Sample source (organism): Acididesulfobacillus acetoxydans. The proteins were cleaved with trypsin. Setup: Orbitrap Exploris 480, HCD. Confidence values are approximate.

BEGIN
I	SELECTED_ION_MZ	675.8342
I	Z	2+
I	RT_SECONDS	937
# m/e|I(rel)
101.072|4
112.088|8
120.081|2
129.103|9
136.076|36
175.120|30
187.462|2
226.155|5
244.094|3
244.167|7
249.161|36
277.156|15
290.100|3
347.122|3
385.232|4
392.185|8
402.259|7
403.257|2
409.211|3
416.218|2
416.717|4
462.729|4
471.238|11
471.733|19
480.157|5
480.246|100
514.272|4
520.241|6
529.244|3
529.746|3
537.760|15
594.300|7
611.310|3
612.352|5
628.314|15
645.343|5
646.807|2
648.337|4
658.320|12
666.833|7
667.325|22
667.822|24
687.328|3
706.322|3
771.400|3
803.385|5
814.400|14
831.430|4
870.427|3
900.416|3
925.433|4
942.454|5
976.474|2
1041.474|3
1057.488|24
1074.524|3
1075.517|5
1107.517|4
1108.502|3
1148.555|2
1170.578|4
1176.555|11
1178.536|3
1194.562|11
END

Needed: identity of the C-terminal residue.
Arginine, symbol R.

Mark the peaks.
175.120 y1 +R, 402.259 y3 +AR, 645.343 y5 +NE, 831.430 y6 +W, 416.218 y6^2, 480.246 y7^2 +Q, 1074.524 y8 +D, 537.760 y8^2, 594.300 y9^2 +L, 277.156 b2 +YL, 392.185 b3 +D, 520.241 b4 +Q, 706.322 b5 +W, 1176.555 b9, 385.232 y3-17, 514.272 y4-17, 628.314 y5-17, 814.400 y6-17, 942.454 y7-17, 471.238 y7-18^2, 471.733 y7-17^2, 1057.488 y8-17, 529.244 y8-17^2, 1170.578 y9-17, 249.161 a2, 1148.555 a9, 666.833 precursor-18^2, 667.325 precursor-17^2, 244.094 int DQ, 101.072 immonium Q, 112.088 immonium R-17, 136.076 immonium Y, 529.746 y8-17^2+i, 667.822 precursor-17^2+i

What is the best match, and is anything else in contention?
YLDQWNEARR - 99%